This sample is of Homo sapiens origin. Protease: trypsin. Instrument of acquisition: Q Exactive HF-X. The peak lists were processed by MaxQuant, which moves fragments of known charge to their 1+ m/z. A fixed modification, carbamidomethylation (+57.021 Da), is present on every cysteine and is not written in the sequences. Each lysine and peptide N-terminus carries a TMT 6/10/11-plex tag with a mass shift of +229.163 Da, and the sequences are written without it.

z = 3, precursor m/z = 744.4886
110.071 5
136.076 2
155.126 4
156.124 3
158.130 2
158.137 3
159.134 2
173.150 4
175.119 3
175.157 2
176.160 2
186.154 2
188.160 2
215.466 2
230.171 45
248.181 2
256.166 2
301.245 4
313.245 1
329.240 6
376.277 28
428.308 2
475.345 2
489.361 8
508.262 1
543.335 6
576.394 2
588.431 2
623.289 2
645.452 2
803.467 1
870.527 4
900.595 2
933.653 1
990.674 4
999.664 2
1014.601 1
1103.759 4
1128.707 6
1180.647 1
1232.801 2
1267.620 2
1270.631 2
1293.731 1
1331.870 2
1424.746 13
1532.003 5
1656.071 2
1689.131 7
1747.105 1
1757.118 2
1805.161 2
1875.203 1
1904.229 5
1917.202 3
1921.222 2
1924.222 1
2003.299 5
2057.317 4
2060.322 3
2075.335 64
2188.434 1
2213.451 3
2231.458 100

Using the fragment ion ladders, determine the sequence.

The precursor is at m/z 744.4886, its charge is 3+, and its neutral mass is 2230.444 Da.

y-ion series, C-terminus onward, starting at 19.018 (water plus a proton):
y1 376.277: +357.259 = K(+229.16)
y2 475.345: +99.068 = V
y3 576.394: +101.049 = T
y4 933.653: +357.259 = K(+229.16)
y5 990.674: +57.021 = G
y6 1103.759: +113.085 = L/I
y7 1232.801: +129.042 = E
y8 1331.870: +99.069 = V
y9 1689.131: +357.261 = K(+229.16)
Remaining mass between the last y ion and MH+: 542.32 = a gap, not read here

b series read N-terminus first; origin at a proton (1.007):
b1 329.240: +328.233 = V with the terminal +229.16
b2 428.308: +99.068 = V
b3 543.335: +115.027 = D
b4 900.595: +357.260 = K(+229.16)
b5 999.664: +99.069 = V
b6 1128.707: +129.043 = E
b 1656.071: +527.364 = a gap, not read here
b 1757.118: +101.047 = T
From the final b ion to the whole peptide (MH+ minus water): 456.32 = tentatively K(+229.16) + V, order unknown

The match is the peptide VVDKVEIGKTVK. Its calculated mass is 2230.444 Da. These steps cannot tell L from I.

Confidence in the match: high, 99%
Annotation: {"230.171": "intact tag", "301.245": "a1+", "329.240": "b1+", "376.277": "y1+", "428.308": "b2+", "475.345": "y2+", "543.335": "b3+", "576.394": "y3+", "900.595": "b4+", "933.653": "y4+", "990.674": "y5+", "999.664": "b5+", "1103.759": "y6+", "1128.707": "b6+", "1232.801": "y7+", "1331.870": "y8+", "1656.071": "b9+", "1689.131": "y9+", "1757.118": "b10+", "2231.458": "precursor+"}